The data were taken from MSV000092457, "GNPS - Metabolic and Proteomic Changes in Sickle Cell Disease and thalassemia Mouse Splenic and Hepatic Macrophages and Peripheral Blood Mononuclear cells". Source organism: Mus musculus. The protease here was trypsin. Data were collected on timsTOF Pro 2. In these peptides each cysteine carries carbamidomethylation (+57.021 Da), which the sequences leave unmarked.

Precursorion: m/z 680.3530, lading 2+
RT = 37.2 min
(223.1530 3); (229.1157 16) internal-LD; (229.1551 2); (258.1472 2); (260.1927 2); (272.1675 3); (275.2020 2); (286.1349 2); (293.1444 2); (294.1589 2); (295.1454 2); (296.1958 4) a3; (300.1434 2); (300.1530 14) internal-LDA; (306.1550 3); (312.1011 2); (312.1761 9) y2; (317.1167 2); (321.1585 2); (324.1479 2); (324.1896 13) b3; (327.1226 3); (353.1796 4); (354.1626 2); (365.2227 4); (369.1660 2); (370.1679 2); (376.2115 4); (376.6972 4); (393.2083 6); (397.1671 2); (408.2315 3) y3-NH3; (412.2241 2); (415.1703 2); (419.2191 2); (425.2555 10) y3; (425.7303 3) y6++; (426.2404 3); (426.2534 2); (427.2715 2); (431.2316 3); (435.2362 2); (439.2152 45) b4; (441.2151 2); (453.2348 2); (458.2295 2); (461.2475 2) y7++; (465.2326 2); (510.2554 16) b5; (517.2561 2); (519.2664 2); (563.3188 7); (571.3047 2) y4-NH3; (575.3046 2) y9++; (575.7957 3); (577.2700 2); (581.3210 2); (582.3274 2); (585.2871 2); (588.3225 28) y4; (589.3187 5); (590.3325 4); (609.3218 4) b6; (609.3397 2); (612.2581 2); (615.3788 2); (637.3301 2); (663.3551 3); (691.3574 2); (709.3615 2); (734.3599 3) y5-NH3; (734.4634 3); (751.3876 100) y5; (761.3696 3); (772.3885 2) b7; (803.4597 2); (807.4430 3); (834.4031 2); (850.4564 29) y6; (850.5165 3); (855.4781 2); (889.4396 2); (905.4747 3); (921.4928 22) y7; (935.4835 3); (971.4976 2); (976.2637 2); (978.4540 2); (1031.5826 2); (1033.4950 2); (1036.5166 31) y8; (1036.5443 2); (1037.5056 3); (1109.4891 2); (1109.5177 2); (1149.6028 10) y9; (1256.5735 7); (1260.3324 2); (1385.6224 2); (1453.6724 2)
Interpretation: (pyro)-QVLDAVYYLHR
Estimated confidence: almost certain, 99%
Also possible: none close
Formula: C64H94N16O17
Calculated mass: 1358.6983 Da
Intensity explained: 65%
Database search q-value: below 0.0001
Protein's organism: Mus musculus
Precursor neutral mass: 1358.691 Da
Residues the ladder does not order: Q1-V2, H10-R11